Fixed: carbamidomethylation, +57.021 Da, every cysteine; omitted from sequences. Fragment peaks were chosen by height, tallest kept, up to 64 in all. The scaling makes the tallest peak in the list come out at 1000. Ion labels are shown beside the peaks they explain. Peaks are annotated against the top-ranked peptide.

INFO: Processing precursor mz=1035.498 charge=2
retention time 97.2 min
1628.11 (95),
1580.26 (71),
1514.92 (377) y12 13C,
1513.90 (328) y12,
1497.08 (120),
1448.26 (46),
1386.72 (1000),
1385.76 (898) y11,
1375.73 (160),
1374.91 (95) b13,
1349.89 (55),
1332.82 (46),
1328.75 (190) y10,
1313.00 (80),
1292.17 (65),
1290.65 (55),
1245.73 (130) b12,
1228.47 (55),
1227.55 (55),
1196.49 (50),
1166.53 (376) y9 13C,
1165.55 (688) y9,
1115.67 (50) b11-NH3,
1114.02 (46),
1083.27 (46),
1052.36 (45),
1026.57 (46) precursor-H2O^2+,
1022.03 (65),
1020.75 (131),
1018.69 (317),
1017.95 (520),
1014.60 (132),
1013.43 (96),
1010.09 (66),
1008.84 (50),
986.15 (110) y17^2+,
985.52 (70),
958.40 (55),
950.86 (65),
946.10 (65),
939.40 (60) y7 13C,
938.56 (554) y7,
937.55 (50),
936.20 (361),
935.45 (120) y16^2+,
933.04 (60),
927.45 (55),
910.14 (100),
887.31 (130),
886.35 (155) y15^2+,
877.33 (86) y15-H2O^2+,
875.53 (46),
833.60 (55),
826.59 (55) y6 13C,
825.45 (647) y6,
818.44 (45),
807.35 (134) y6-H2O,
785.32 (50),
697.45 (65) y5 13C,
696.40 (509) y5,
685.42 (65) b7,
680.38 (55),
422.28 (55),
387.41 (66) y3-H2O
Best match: VTVGSLQGYNILECMEEK
Probability: 99%
Next best: none close
Modified residues: only the fixed ones
Calculated monoisotopic mass: 2068.9809 Da
Share of listed intensity explained: 55%
Bond coverage: 10 of 17
Order taken from the database: G4-L6, N10-I11, C14-K18

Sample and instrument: Organism: Saccharomyces cerevisiae. Experimental condition: material: mother cells; treatment: alpha-factor synchronization; time: one cell cycle after G1 release; fraction: fraction 4. The peptides come from proteins digested with trypsin. Instrument for these spectra: LTQ Orbitrap. Fragments were measured at unit resolution, so match them within 0.5 m/z.